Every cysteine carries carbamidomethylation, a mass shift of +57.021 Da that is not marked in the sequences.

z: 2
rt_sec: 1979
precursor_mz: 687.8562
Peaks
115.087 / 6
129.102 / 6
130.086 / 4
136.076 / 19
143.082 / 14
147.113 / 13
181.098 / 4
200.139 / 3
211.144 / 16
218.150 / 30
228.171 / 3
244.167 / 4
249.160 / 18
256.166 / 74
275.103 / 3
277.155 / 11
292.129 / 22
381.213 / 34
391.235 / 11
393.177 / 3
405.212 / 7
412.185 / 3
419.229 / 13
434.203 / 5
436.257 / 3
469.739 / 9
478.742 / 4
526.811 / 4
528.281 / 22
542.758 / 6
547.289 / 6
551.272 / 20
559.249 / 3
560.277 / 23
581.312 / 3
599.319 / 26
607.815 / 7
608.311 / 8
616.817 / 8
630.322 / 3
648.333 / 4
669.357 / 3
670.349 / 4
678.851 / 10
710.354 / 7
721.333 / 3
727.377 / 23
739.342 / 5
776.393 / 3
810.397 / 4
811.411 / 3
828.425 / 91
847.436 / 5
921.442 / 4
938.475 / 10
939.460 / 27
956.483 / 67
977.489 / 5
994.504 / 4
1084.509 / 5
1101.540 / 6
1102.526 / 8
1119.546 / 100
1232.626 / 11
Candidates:
#1 AAIYQTQAFYAK, 0.99
Modifications: none | Monoisotopic mass: 1373.6980 Da | Mass error: -0.1 ppm | Share of listed intensity explained: 90% | Bonds covered: 10 of 11 | Neutral mass: 1373.698 Da
Peak annotations: 115.087 a_2 | 129.102 y_1-H2O | 130.086 y_1-NH3 | 136.076 immonium Y | 143.082 b_2 | 147.113 y_1 | 200.139 y_2-H2O | 218.150 y_2 | 228.171 a_3 | 249.160 int. IY-CO | 256.166 b_3 | 277.155 int. IY | 292.129 int. YQ | 381.213 y_3 | 391.235 a_4 | 393.177 int. YQT | 405.212 int. IYQ | 419.229 b_4 | 469.739 y_8-H2O^2 | 478.742 y_8^2 | 528.281 y_4 | 547.289 b_5 | 551.272 y_9-H2O^2 | 560.277 y_9^2 | 599.319 y_5 | 607.815 y_10-H2O^2 | 608.311 y_10-NH3^2 | 616.817 y_10^2 | 630.322 b_6-H2O | 648.333 b_6 | 678.851 precursor-H2O^2 | 710.354 y_6-NH3 | 727.377 y_6 | 776.393 b_7 | 828.425 y_7 | 847.436 b_8 | 938.475 y_8-H2O | 939.460 y_8-NH3 | 956.483 y_8 | 994.504 b_9 | 1101.540 y_9-H2O | 1102.526 y_9-NH3 | 1119.546 y_9 | 1232.626 y_10

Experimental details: Sample details: run type: standard. Fragmentation by HCD. Material: synthetic peptides.